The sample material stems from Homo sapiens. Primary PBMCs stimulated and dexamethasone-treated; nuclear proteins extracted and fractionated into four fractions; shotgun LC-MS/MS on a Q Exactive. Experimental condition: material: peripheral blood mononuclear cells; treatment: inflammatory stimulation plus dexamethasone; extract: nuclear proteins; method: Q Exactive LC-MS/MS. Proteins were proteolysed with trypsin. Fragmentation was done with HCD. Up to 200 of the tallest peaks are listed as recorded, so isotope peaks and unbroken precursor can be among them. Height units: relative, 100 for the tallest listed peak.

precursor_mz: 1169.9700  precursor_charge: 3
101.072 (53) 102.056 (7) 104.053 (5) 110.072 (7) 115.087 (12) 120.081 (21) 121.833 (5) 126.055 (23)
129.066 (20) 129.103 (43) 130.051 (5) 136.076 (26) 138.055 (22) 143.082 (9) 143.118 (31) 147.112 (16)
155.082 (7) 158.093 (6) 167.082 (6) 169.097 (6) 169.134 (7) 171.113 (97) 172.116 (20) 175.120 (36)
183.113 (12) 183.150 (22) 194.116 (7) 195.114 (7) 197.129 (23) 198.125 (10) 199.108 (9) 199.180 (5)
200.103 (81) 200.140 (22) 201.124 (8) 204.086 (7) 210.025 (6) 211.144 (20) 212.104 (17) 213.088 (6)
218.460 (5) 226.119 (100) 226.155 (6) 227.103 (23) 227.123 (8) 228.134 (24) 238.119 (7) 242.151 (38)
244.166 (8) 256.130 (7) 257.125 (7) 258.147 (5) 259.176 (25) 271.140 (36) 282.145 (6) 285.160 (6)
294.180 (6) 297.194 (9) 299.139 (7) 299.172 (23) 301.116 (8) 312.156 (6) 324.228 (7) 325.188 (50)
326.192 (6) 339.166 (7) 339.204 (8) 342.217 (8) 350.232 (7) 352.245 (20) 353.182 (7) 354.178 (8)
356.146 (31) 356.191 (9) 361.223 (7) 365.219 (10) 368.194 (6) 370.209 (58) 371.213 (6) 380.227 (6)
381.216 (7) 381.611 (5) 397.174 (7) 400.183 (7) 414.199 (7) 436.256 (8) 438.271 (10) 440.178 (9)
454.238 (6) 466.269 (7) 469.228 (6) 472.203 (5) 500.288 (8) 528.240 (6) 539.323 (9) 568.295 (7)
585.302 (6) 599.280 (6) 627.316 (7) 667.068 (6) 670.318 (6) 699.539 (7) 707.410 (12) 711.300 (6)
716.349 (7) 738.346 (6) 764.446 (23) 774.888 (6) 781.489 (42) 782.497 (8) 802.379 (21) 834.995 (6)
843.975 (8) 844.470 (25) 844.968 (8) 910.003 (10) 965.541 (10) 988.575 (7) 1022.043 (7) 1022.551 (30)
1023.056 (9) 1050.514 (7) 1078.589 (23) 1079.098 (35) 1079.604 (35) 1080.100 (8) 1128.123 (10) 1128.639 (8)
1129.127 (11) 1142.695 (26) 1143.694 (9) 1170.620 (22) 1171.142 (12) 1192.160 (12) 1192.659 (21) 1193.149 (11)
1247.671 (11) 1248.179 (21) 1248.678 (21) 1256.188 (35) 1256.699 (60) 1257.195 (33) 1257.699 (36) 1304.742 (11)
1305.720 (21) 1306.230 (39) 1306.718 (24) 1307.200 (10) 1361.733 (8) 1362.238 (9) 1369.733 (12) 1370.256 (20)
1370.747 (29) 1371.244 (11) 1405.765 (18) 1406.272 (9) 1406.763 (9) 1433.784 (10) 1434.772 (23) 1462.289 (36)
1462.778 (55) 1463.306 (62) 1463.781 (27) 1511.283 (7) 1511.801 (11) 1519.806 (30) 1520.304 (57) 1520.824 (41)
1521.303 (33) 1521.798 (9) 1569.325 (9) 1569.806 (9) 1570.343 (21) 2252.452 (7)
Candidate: VAAQVDGGAQVQQVLNIEC[Carbamidomethyl]LRDFLTPPLLSVR at M+1
Assignment confidence: 90%
Not ruled out: none found
Modifications: carbamidomethylation on C19
Monoisotopic mass: 3505.8715 Da
Protein match: AP-2 complex subunit alpha-1 (AP2A1, O95782)
Residues: 812-843
Precursor neutral mass: 3506.888 Da (M+1 peak)
Matched peaks:
- 175.120: y(1)
- 361.223: y(3)
- 781.489: y(7)
- 1142.695: y(10)
- 707.410: y(12)^2
- 843.975: y(14)^2
- 1022.043: y(17)^2
- 1078.589: y(18)^2
- 1128.123: y(19)^2
- 1192.160: y(20)^2
- 1256.188: y(21)^2
- 1305.720: y(22)^2
- 1369.733: y(23)^2
- 1433.784: y(25)^2
- 1462.289: y(26)^2
- 1519.806: y(27)^2
- 1569.325: y(28)^2
- 171.113: b(2)
- 242.151: b(3)
- 370.209: b(4)
- 158.093: y(1)-NH3
- 1247.671: y(21)-NH3^2
- 1511.283: y(27)-NH3^2
- 353.182: b(4)-NH3
- 143.118: a(2)
- 257.125: int GAQ
- 271.140: int AAQ
- 299.172: int AQV
- 301.116: int DGGA
- 324.228: int PLL
- 356.191: int QVQ
- 400.183: int QVDG
- 414.199: int AQVD
- 101.072: immonium Q
- 102.056: immonium E
- 120.081: immonium F
- 172.116: b(2) iso1
- 371.213: b(4) iso1
- 782.497: y(7) iso1
- 844.470: y(14)^2 iso1
- 844.968: y(14)^2 iso2
- 1022.551: y(17)^2 iso1
- 1023.056: y(17)^2 iso2
- 1079.098: y(18)^2 iso1
- 1079.604: y(18)^2 iso2
- 1080.100: y(18)^2 iso3
- 1143.694: y(10) iso1
- 1192.659: y(20)^2 iso1
- 1248.179: y(21)-NH3^2 iso1
- 1248.678: y(21)-NH3^2 iso2
- 1256.699: y(21)^2 iso1
- 1257.195: y(21)^2 iso2
- 1257.699: y(21)^2 iso3
- 1306.230: y(22)^2 iso1
- 1462.778: y(26)^2 iso1
- 1520.304: y(27)^2 iso1